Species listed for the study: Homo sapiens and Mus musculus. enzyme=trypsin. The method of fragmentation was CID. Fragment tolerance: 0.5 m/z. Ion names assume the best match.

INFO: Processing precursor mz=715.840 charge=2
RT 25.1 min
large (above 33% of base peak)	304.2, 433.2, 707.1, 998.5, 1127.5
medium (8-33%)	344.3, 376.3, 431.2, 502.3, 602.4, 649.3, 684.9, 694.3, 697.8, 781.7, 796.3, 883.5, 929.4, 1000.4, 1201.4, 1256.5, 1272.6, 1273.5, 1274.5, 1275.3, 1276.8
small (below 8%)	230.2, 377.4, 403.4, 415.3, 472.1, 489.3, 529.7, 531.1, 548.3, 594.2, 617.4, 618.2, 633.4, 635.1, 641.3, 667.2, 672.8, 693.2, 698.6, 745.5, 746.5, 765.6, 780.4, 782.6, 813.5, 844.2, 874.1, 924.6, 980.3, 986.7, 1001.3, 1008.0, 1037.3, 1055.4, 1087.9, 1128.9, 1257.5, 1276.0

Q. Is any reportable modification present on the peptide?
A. Yes, a TMT 6/10/11-plex tag on the N-terminus.

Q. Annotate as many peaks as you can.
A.
304.2: y2 +ER
433.2: y3 +E
548.3: y4 +D
929.4: y7 +FFS
1000.4: y8 +A
344.3: b1 +[+229.1629]-N
431.2: b2 +S
502.3: b3 +A
649.3: b4 +F
796.3: b5 +F
883.5: b6 +S
998.5: b7 +D
1127.5: b8 +E
1256.5: b9 +E
415.3: y3-18
531.1: y4-17
617.4: y5-18
403.4: a2
707.1: p-18^2+
1001.3: y8 isotope
1257.5: b9 isotope

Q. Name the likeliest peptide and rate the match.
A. [+229.1629]-NSAFFSDEER
Estimated confidence: confident

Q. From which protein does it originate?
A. SH3 domain and tetratricopeptide repeat-containing protein 2 (Sh3tc2, Q80VA5, Mus musculus), residues 336 to 345.

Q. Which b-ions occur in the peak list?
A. b1, b2, b3, b4, b5, b6, b7, b8 and b9.

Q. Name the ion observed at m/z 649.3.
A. The ion b4 gives the peak at m/z 649.3; it corresponds to the first 4 residues (NSAF), charge 1+.